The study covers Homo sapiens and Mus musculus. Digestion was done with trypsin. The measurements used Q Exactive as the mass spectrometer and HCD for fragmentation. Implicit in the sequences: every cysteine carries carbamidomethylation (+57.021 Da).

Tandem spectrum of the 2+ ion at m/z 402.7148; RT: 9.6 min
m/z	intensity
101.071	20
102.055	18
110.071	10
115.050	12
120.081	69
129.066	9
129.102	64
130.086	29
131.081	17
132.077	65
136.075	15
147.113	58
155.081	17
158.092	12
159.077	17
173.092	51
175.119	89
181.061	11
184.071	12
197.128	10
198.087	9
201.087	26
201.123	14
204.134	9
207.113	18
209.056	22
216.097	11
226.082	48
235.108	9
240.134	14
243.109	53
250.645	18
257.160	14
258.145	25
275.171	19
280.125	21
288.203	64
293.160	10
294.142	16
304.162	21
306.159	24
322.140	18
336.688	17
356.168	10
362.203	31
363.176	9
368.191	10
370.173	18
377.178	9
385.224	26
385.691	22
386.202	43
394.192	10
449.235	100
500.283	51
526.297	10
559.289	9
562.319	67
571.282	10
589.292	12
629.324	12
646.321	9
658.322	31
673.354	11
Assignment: NQLSSQK
ID confidence: 98%
Modifications: none; Molecular formula: C32H57N11O13; Error: +1.6 ppm; Bonds covered: 5 of 6; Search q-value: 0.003; Measured neutral mass: 803.415 Da
Annotated peaks: immonium Q = 101.071, y1-H2O = 129.102, y1-NH3 = 130.086, y1 = 147.113, b2-NH3 = 226.082, b2 = 243.109, y2-H2O = 257.160, y2-NH3 = 258.145, y2 = 275.171, y6-H2O²⁺ = 336.688, y3 = 362.203, y4 = 449.235, y5 = 562.319, y6-NH3 = 673.354